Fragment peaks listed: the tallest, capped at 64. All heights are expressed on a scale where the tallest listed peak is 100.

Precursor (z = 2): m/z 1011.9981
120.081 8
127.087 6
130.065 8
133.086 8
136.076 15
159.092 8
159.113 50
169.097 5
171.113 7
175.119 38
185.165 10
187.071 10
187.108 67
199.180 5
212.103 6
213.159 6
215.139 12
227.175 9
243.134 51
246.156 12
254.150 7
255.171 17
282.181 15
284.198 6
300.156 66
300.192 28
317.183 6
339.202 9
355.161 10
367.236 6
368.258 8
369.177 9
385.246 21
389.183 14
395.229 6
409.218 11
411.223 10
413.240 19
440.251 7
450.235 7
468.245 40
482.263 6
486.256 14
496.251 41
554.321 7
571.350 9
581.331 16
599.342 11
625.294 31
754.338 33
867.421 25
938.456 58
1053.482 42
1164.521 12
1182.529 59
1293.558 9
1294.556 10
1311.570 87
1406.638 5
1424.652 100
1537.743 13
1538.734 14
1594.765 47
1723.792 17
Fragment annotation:
ion	m/z
y1 +R	175.119
y2 +A	246.156
y3 +Y	409.218
y4 +S	496.251
y5 +E	625.294
y6 +E	754.338
y7 +L	867.421
y8 +A	938.456
y9 +D	1053.482
y10 +E	1182.529
y11 +E	1311.570
y12 +L	1424.652
y13 +L	1537.743
y14 +G	1594.765
y15 +E	1723.792
b2 +SV	187.108
b3 +L	300.192
b5 +EG	486.256
b6 +L	599.342
y10-H2O	1164.521
y11-H2O	1293.558
y12-H2O	1406.638
b2-H2O	169.097
b3-H2O	282.181
b4-H2O	411.223
b5-H2O	468.245
b6-H2O	581.331
a2	159.113
int. GL	171.113
int. VL-CO	185.165
int. EG	187.071
int. LL-CO	199.180
int. VL	213.159
int. LE-CO	215.139
int. LL	227.175
int. LE	243.134
int. GLL	284.198
int. LEG	300.156
int. LEGL	413.240
immonium Y	136.076
y11-H2O isotope	1294.556
y13 isotope	1538.734
Peptide: SVLEGLLEEDALEESYAR [99%]
Chemical formula: C87H139N21O34 | Calculated mass: 2021.9793 Da | Precursor error: +1.1 ppm | Cleavages seen: 16 of 17 | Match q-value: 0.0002 | Species: Salpingoeca rosetta | Measured neutral mass: 2021.982 Da | Stretches of unproven order: S1-V2

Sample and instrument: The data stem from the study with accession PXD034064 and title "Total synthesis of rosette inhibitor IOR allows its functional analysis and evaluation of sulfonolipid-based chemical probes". The protease here was trypsin.